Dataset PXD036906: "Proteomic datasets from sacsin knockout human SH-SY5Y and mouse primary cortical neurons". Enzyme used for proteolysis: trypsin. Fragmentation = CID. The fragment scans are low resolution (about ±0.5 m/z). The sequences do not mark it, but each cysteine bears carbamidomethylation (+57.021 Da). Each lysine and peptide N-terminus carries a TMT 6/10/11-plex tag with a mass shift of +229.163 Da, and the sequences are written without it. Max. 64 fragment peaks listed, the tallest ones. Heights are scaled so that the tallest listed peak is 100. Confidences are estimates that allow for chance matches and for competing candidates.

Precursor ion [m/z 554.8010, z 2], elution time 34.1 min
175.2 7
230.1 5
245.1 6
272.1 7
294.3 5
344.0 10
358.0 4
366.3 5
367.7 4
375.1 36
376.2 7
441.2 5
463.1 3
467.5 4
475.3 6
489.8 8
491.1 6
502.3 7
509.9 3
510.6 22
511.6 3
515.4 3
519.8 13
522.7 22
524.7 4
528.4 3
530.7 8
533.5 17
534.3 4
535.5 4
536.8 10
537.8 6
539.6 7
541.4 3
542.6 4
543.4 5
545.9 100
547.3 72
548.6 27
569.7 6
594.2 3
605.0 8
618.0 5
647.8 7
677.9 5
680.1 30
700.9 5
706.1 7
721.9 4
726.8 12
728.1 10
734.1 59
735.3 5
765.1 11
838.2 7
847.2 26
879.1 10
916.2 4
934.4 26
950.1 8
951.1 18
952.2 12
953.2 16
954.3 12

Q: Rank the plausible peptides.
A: NFNELSR (confidence 98%)

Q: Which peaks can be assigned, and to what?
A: 344.0 (b1), 358.0 (y3-NH3), 375.1 (y3), 376.2 (y3+i), 463.1 (a2), 491.1 (b2), 545.9 (precursor-H2O(2+)), 605.0 (b3), 618.0 (y5), 734.1 (b4), 735.3 (b4+i), 765.1 (y6), 847.2 (b5), 916.2 (b6-H2O), 934.4 (b6)

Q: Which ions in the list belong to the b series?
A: b1, b2, b3, b4, b5 and b6.

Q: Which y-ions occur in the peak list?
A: y3, y5 and y6.

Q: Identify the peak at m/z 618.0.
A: It is y5 at m/z 618.0: the last 5 residues (NELSR), charge 1+.